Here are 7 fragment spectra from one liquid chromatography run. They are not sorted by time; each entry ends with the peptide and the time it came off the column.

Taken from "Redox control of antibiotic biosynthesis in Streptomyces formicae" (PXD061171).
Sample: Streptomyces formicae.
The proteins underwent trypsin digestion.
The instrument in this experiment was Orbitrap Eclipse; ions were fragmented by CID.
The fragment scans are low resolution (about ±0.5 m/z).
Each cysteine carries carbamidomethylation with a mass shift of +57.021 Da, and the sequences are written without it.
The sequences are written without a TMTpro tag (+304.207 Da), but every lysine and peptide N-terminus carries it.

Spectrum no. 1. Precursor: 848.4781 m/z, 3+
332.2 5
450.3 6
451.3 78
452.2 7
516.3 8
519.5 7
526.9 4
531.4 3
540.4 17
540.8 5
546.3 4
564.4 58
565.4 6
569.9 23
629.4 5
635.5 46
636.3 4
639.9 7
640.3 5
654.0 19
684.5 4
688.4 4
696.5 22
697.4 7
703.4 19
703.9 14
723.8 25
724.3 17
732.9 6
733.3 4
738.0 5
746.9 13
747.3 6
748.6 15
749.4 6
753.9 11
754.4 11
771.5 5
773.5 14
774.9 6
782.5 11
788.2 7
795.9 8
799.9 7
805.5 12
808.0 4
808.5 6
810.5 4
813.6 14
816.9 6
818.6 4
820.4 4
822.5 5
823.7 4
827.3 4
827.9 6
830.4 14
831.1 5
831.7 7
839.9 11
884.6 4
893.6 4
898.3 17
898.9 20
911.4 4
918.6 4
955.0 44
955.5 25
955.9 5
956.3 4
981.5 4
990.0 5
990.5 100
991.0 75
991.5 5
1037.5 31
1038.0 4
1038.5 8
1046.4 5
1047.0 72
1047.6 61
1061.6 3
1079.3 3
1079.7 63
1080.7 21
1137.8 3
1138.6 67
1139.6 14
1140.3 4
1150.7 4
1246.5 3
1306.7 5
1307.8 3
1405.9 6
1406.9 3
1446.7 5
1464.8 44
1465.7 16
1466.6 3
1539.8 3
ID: FCPTGGITPASAPAYLALK
Reliability: 0.99
Also possible: none in contention
Labelled peaks: {"451.3": "y1", "540.4": "y7(2+)", "564.4": "y2", "565.4": "y2 iso1", "569.9": "b8(2+)", "635.5": "y3", "636.3": "y3 iso1", "654.0": "b10(2+)", "703.4": "y11(2+)", "723.8": "b12-H2O(2+)", "732.9": "b12(2+)", "748.6": "y4", "749.4": "y4 iso1", "753.9": "y12(2+)", "782.5": "a4", "893.6": "y5-H2O", "898.9": "b15(2+)", "955.0": "b16(2+)", "990.5": "b17(2+)", "1037.5": "b7", "1047.0": "b18(2+) or y18(2+)", "1061.6": "y7-H2O", "1079.7": "y7", "1080.7": "y7 iso1", "1138.6": "b8", "1139.6": "b8 iso1", "1150.7": "y8", "1306.7": "b10", "1307.8": "b10 iso1", "1405.9": "y11", "1406.9": "y11 iso1", "1446.7": "b12-H2O", "1464.8": "b12", "1465.7": "b12 iso1"}
tR = 90.1 min

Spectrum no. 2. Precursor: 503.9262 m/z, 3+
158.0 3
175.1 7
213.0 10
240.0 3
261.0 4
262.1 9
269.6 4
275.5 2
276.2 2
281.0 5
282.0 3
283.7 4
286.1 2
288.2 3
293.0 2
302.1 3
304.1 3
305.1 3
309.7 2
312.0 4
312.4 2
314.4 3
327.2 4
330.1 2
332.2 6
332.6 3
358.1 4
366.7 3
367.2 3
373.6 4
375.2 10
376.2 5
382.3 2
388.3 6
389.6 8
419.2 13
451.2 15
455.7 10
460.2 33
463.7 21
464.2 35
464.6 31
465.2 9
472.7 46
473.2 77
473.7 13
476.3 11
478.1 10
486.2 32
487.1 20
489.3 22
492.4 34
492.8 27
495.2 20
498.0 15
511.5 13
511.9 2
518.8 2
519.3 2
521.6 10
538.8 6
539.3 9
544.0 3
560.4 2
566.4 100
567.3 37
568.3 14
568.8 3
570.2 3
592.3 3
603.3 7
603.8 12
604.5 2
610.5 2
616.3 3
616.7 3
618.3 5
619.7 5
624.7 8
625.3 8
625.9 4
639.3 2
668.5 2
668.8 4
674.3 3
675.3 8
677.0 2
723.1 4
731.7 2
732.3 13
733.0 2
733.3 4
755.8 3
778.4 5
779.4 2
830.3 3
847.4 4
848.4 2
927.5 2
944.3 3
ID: GGFPDNENLSR
Reliability: 0.99
Also possible: none in contention
Labelled peaks: {"175.1": "y1", "262.1": "y2", "375.2": "y3", "419.2": "b2", "463.7": "y8-H2O(2+)", "473.2": "y8(2+)", "489.3": "y4", "498.0": "parent-H2O(3+)", "511.5": "b7(2+)", "566.4": "b3", "567.3": "b3 iso1", "618.3": "y5", "625.3": "b9(2+)", "732.3": "y6", "778.4": "b5", "779.4": "b5 iso1", "847.4": "y7", "848.4": "y7 iso1", "944.3": "y8"}
tR = 51.6 min

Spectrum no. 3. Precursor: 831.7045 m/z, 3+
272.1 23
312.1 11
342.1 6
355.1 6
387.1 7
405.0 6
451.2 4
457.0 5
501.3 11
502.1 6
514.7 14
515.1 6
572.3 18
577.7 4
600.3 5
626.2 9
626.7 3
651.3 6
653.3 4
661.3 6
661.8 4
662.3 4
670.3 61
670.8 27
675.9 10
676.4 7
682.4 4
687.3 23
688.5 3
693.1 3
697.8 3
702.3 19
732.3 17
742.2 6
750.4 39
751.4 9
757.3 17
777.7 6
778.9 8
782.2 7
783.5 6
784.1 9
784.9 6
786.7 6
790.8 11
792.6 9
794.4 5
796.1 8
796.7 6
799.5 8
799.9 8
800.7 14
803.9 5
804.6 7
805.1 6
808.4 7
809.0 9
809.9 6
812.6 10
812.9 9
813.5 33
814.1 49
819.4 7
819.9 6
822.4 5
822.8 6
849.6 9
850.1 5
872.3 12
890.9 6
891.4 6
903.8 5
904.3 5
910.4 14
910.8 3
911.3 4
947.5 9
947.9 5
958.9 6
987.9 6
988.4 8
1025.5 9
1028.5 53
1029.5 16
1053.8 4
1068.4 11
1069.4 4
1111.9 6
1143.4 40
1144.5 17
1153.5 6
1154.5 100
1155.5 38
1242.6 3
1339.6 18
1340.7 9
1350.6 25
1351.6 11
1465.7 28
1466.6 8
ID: CWVCDEPVDPDESVNDPR
Reliability: 0.99
Also possible: none in contention
Labelled peaks: {"272.1": "y2", "387.1": "y3", "501.3": "y4", "514.7": "y9(2+)", "572.3": "y10(2+)", "600.3": "y5", "626.2": "b7(2+)", "651.3": "b2", "670.3": "y12(2+)", "675.9": "b8(2+)", "687.3": "y6", "732.3": "b3-H2O", "750.4": "b3", "751.4": "b3 iso1", "792.6": "y14(2+)", "872.3": "y15(2+)", "910.4": "b4", "947.5": "b13(2+)", "987.9": "b14-H2O(2+)", "1025.5": "b5", "1028.5": "y9", "1029.5": "y9 iso1", "1143.4": "y10", "1144.5": "y10 iso1", "1154.5": "b6", "1155.5": "b6 iso1", "1242.6": "y11", "1339.6": "y12", "1340.7": "y12 iso1", "1350.6": "b8", "1351.6": "b8 iso1", "1465.7": "b9", "1466.6": "b9 iso1"}
tR = 67.4 min

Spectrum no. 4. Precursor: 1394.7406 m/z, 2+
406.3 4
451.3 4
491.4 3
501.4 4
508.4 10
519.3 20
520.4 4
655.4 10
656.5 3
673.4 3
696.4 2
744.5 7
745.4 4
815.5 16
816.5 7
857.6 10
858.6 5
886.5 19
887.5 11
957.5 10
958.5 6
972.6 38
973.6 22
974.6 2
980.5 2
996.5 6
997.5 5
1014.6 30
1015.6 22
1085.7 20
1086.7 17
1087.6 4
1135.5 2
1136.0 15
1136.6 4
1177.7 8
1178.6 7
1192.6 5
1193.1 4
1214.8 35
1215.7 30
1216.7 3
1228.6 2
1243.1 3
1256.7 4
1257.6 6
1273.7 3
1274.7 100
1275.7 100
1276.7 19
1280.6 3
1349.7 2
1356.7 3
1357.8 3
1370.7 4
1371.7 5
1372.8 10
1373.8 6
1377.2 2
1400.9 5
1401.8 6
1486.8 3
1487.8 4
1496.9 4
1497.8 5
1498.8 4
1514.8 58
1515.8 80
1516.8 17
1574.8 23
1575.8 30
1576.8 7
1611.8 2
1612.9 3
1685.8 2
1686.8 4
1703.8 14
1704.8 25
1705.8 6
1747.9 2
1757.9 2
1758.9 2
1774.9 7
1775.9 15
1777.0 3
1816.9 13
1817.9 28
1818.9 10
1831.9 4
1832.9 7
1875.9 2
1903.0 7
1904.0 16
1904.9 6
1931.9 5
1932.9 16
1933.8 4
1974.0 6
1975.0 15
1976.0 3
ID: TLPGALDIEWNPYGAACFGK
Reliability: 0.99
Also possible: none in contention
Labelled peaks: {"406.3": "b1", "451.3": "y1", "501.4": "b2-H2O", "508.4": "y2", "519.3": "b2", "520.4": "b2 iso1", "655.4": "y3 or b4-H2O", "673.4": "b4", "744.5": "b5", "745.4": "b5 iso1", "815.5": "y4", "816.5": "y4 iso1", "857.6": "b6", "858.6": "b6 iso1", "886.5": "y5", "887.5": "y5 iso1", "957.5": "y6", "958.5": "y6 iso1", "972.6": "b7", "973.6": "b7 iso1", "996.5": "y7-H2O", "1014.6": "y7", "1015.6": "y7 iso1", "1085.7": "b8", "1086.7": "b8 iso1", "1136.0": "y18(2+)", "1177.7": "y8", "1178.6": "y8 iso1", "1214.8": "b9", "1215.7": "b9 iso1", "1256.7": "y9-H2O", "1257.6": "y9-NH3", "1274.7": "y9", "1275.7": "y9 iso1", "1370.7": "y10-H2O", "1371.7": "y10-NH3", "1372.8": "a10", "1400.9": "b10", "1496.9": "b11-H2O", "1497.8": "b11-NH3", "1498.8": "b11-NH3 iso1", "1514.8": "b11", "1574.8": "y11", "1611.8": "b12", "1685.8": "y12-H2O", "1686.8": "y12-NH3", "1703.8": "y12", "1757.9": "b13-NH3", "1758.9": "b13-NH3 iso1", "1774.9": "b13", "1816.9": "y13", "1831.9": "b14", "1903.0": "b15", "1931.9": "y14", "1974.0": "b16"}
tR = 98.3 min

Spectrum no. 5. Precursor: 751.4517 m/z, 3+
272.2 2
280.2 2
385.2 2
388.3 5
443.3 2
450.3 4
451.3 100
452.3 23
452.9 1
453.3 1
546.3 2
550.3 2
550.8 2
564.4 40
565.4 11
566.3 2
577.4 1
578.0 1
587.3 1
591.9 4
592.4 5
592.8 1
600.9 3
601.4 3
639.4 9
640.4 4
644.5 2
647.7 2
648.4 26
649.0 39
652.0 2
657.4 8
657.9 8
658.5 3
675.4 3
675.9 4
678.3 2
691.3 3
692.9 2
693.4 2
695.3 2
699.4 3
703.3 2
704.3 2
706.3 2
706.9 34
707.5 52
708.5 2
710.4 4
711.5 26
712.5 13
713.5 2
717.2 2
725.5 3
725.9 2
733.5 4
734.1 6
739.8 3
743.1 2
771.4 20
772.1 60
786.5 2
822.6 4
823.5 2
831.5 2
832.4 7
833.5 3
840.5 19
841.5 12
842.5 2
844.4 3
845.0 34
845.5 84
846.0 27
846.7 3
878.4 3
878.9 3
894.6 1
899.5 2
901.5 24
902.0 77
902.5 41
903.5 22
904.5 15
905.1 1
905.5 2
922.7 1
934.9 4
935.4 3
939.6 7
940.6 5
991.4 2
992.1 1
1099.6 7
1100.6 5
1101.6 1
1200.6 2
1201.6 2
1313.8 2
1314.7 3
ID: GELDIAPVTLVEFLK
Reliability: 0.99
Also possible: none in contention
Labelled peaks: {"451.3": "y1", "452.3": "y1 iso1", "564.4": "y2", "565.4": "y2 iso1", "591.9": "b9-H2O(2+)", "600.9": "b9(2+)", "648.4": "b10-H2O(2+)", "657.4": "b10(2+)", "675.4": "y9(2+)", "691.3": "a4", "706.9": "b11(2+)", "711.5": "y3", "712.5": "y3 iso1", "771.4": "b12(2+)", "822.6": "y4-H2O", "823.5": "y4-H2O iso1", "832.4": "b5", "833.5": "b5 iso1", "840.5": "y4", "841.5": "y4 iso1", "845.0": "b13(2+)", "902.0": "b14(2+)", "939.6": "y5", "940.6": "y5 iso1", "1099.6": "b8", "1100.6": "b8 iso1", "1313.8": "b10"}
tR = 110.6 min

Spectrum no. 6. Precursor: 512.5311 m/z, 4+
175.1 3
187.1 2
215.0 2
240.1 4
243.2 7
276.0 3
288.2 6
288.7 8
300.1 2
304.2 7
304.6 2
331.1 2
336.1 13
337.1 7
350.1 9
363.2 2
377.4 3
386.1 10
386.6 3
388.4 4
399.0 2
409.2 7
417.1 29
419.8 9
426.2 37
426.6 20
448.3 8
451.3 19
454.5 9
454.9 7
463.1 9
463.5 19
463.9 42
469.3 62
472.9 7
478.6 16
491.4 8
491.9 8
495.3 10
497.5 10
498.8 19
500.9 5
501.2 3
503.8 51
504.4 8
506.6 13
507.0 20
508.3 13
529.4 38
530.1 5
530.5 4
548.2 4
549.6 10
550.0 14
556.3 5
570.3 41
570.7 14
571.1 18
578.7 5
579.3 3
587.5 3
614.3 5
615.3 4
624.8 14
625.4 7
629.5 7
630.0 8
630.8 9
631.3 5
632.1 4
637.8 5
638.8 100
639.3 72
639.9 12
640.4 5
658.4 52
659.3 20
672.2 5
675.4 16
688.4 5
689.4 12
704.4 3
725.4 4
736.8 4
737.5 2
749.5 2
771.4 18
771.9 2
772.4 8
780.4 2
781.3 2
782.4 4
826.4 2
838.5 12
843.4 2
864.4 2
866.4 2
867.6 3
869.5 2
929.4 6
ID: RDWETFHIEQLLR
Reliability: 0.95
Also possible: none in contention
Labelled peaks: {"175.1": "y1", "288.2": "y2", "426.2": "b7(3+)", "454.9": "y7(2+)", "463.9": "b8(3+)", "508.3": "parent-H2O(4+)", "529.4": "y4", "570.3": "b6(2+)", "630.0": "b7-H2O(2+)", "638.8": "b7(2+)", "658.4": "y5", "659.3": "y5 iso1", "771.4": "y6"}
tR = 82.7 min

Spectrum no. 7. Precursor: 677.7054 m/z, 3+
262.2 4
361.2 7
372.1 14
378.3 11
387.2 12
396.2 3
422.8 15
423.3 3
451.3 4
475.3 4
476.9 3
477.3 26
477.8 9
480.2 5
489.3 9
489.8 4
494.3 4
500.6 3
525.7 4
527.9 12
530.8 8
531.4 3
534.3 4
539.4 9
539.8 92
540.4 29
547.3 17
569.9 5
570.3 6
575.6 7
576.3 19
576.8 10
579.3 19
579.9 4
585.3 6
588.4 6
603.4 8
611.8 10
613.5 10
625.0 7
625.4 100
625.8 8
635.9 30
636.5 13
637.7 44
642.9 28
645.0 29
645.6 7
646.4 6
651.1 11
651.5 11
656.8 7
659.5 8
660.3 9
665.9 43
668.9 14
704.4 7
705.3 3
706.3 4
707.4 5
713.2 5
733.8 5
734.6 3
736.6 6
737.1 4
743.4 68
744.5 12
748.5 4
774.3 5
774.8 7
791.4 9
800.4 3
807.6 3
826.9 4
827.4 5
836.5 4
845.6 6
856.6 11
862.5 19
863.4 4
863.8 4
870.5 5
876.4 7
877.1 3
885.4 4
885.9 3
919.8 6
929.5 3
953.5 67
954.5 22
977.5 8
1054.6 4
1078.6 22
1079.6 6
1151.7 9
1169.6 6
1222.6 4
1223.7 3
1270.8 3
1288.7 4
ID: ALNTSADTPLPVGEVSR
Reliability: 0.99
Also possible: none in contention
Labelled peaks: {"262.2": "y2", "361.2": "y3", "372.1": "y7(2+)", "477.3": "y9(2+)", "489.3": "b2 or b7(2+)", "527.9": "y10(2+)", "530.8": "b8-H2O(2+)", "539.8": "b8(2+)", "547.3": "y5", "579.3": "b9-H2O(2+)", "588.4": "b9(2+)", "603.4": "b3", "611.8": "y12-H2O(2+)", "635.9": "b10-H2O(2+)", "645.0": "b10(2+)", "704.4": "b4", "705.3": "b4 iso1", "743.4": "y7", "744.5": "y7 iso1", "791.4": "b5", "856.6": "y8", "862.5": "b6", "863.4": "b6 iso1", "953.5": "y9", "954.5": "y9 iso1", "977.5": "b7", "1054.6": "y10", "1078.6": "b8", "1079.6": "b8 iso1", "1151.7": "y11-H2O", "1169.6": "y11", "1270.8": "b10-H2O", "1288.7": "b10"}
tR = 69.0 min